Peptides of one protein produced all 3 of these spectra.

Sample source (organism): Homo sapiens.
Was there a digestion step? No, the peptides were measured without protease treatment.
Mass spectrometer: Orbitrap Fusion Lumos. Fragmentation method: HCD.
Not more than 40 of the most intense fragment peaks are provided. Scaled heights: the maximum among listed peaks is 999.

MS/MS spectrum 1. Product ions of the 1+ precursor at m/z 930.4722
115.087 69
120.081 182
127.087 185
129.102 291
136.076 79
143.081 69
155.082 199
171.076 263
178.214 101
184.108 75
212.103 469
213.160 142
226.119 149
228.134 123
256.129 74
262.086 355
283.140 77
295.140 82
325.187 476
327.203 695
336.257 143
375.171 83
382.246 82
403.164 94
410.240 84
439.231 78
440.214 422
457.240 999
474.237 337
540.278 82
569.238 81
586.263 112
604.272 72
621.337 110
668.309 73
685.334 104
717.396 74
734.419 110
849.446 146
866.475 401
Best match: VLNM[Oxidation]PNLN (confidence 99%)
Ion assignments:
457.24,y4
327.20,b3
325.19,PNL internal
440.21,y4-17
866.48,prec-64
474.24,b4
213.16,b2
228.13,y2-18
621.34,b6-64
734.42,b7-64
685.33,b6
410.24,b4-64
375.17,LNM[Oxidation] internal
540.28,y5-64
439.23,y4-18
668.31,b6-17
604.27,y5

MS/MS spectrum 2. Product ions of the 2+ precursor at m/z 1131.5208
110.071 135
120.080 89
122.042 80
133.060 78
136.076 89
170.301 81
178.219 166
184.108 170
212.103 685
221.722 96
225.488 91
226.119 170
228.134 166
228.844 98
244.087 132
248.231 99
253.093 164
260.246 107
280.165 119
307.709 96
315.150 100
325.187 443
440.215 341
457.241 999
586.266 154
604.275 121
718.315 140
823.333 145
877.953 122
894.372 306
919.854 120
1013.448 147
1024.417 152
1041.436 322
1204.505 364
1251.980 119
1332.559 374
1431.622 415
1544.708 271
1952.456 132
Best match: HDEAQQNAFYQVLNM[Oxidation]PNLN (confidence 99%)
Ion assignments:
457.24,y4
212.10,PN internal
325.19,PNL internal
1431.62,b12
1332.56,b11
1204.51,b10
440.22,y4-17
1041.44,b9
894.37,b8
1544.71,b13
184.11,PN-28 internal
228.13,y2-18
253.09,b2
1024.42,b9-17
1013.45,a9
823.33,b7
718.32,y6
110.07,imm(H)
604.28,y5
120.08,imm(F)
136.08,imm(Y)
133.06,y1

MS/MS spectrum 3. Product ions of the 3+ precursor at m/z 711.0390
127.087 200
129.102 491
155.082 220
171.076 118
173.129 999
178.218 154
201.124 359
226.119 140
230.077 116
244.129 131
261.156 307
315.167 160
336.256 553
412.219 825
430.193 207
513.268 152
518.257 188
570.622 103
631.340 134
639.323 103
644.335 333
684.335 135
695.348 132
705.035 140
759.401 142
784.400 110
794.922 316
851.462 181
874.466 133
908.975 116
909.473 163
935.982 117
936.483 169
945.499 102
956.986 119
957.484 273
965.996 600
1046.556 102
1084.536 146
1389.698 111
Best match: TVNDIAKANGTTADKIAADNK (confidence 99%)
Ion assignments:
173.13,a2
966.00,y19(2+)
129.10,y1-18
201.12,b2
644.34,y19(3+)
794.92,y16(2+)
261.16,y2
957.48,y19-17(2+)
430.19,b4
518.26,y5
851.46,y17(2+)
936.48,b19(2+)+i
909.47,b9-18
315.17,b3
759.40,y15(2+)
705.04,prec-18(3+)
631.34,y6
874.47,y8
695.35,y14(2+)
244.13,y2-17
956.99,y19-18(2+)
935.98,b19(2+)
908.98,y18(2+)
230.08,ND internal
1389.70,y14
945.50,y9
1046.56,y10

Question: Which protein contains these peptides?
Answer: Immunoglobulin G-binding protein A (spa, P38507, Staphylococcus aureus).

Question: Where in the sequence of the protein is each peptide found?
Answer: HDEAQQNAFYQVLNMPNLN (39-57), VLNMPNLN (50-57), TVNDIAKANGTTADKIAADNK (422-442).

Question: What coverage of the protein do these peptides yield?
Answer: Out of 508 residues, 40; that is 8%.